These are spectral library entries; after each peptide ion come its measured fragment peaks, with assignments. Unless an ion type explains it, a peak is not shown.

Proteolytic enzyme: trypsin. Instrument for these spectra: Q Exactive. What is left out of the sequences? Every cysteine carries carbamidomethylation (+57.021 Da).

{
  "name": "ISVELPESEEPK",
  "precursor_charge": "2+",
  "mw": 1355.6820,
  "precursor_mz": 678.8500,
  "msms": [[129.103, 5, "y1-H2O+"], [147.113, 7, "y1+"], [159.113, 17, "SV-CO internal"], [173.129, 30, "a2+"], [183.113, 9, "b2-H2O+"], [187.108, 22, "SV internal"], [201.124, 52, "b2+"], [215.139, 8, "EL-CO internal"], [227.103, 9, "PE internal"], [229.118, 40, "VE internal"], [243.134, 6, "EL internal"], [244.165, 23, "y2+"], [282.181, 23, "b3-H2O+"], [300.192, 5, "b3+"], [314.134, 6, "PES internal"], [316.150, 32, "SVE internal"], [342.202, 7, "VEL internal"], [346.124, 5, "ESE internal"], [355.198, 9, "y3-H2O+"], [429.235, 23, "b4+"], [443.177, 8, "PESE internal"], [572.220, 36, "PESEE internal"], [589.283, 10, "y5+"], [718.326, 5, "y6+"], [797.369, 6, "y7-H2O+"], [815.379, 100, "y7+"], [928.462, 26, "y8+"], [1057.502, 20, "y9+"], [1243.602, 6, "y11+"]]
}
Estimated probability: 0.99

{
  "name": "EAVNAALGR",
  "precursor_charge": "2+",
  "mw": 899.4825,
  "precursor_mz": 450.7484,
  "msms": [[72.082, 100, "immonium V"], [84.045, 13, "immonium E-H2O"], [86.097, 20, "immonium L/I"], [87.056, 4, "immonium N"], [102.056, 16, "a1+"], [143.118, 5, "AV-CO internal"], [158.093, 8, "y1-NH3+"], [171.113, 2, "AV internal"], [173.092, 23, "a2+"], [175.119, 12, "y1+"], [183.077, 17, "b2-H2O+"], [186.087, 7, "NA internal"], [201.087, 31, "b2+"], [214.119, 11, "VN internal"], [215.114, 6, "y2-NH3+"], [232.141, 26, "y2+"], [257.124, 2, "NAA internal"], [282.145, 5, "b3-H2O+"], [285.156, 5, "AVN internal"], [328.198, 4, "y3-NH3+"], [345.225, 25, "y3+"], [396.188, 2, "b4-H2O+"], [416.262, 31, "y4+"], [467.225, 12, "b5-H2O+"], [487.300, 30, "y5+"], [584.316, 9, "y6-NH3+"], [601.342, 44, "y6+"], [683.385, 2, "y7-NH3+"], [700.411, 11, "y7+"]]
}
Estimated probability: 0.99